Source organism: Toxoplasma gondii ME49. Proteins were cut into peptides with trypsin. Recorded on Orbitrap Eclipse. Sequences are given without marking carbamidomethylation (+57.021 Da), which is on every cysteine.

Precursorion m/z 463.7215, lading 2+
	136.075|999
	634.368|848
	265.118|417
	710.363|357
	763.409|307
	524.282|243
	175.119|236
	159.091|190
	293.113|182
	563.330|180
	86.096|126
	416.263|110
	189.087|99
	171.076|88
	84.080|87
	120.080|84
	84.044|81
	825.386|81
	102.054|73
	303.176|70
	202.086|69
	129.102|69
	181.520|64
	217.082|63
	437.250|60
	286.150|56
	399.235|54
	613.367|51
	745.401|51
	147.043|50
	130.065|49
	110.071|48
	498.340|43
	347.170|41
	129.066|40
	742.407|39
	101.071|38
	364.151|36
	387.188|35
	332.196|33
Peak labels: immonium Y at 136.075; y5 at 710.363; y4 at 524.282; y1 at 175.119; immonium W at 159.091; a2 at 189.087; y6 at 825.386; b2 at 217.082; y3 at 437.250; y5-NH3(2+) at 347.170
Ranking: {"TDWSYVR": 0.99}
Theoretical neutral mass: 925.4294 Da | Precursor error: -1.0 ppm | Matched intensity: 41% | Backbone bonds with an ion: 5 of 6 | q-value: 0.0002 | Protein: Cysteine repeat modular protein A (TGRH88_069420, A0A7J6K144) | Protein's organism: Toxoplasma gondii | Neutral mass: 925.428 Da | Order not fixed by the main ion series: Y5-V6